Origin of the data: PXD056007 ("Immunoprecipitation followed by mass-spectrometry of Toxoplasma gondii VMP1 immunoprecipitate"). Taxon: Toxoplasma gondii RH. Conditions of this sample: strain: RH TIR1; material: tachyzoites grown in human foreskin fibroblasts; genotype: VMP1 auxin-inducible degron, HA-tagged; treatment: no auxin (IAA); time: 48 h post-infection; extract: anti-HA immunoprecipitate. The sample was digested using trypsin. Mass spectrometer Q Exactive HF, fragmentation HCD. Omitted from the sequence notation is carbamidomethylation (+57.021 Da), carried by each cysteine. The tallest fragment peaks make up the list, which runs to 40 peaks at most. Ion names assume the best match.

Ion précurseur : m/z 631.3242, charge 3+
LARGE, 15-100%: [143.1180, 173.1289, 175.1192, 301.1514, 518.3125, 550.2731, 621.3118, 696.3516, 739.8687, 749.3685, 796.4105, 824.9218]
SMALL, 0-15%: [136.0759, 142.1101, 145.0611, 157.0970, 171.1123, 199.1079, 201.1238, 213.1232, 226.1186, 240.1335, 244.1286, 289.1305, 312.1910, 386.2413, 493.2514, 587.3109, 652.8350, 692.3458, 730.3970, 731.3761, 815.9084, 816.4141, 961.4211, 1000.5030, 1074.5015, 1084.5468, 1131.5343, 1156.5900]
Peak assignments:
739.8687 y13++
824.9218 y15++
175.1192 y1
518.3125 y4
173.1289 internal-IS-CO
621.3118 b13-H2O++
143.1180 internal-GI-CO
796.4105 y14++
696.3516 y12++
301.1514 b4
201.1238 internal-IS
730.3970 y6
244.1286 b3
1156.5900 y10-NH3
587.3109 y10++
1000.5030 y8-NH3
145.0611 b2
226.1186 b3-H2O
171.1123 internal-GI
652.8350 y11++
816.4141 y15-NH3++
157.0970 internal-GV
289.1305 y2-NH3
815.9084 y15-H2O++
Proposed peptides:
1. SGVGISSMGVMRPDLVMR - 0.99
Mods: none; Elemental formula: C78H138N24O24S3; Monoisotopic mass: 1890.9478 Da; Share of listed intensity explained: 76%; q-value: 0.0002; Observed mass: 1890.951 Da; Order not fixed by the main ion series: S1-G2, G9-R12, P13-D14, L15-M17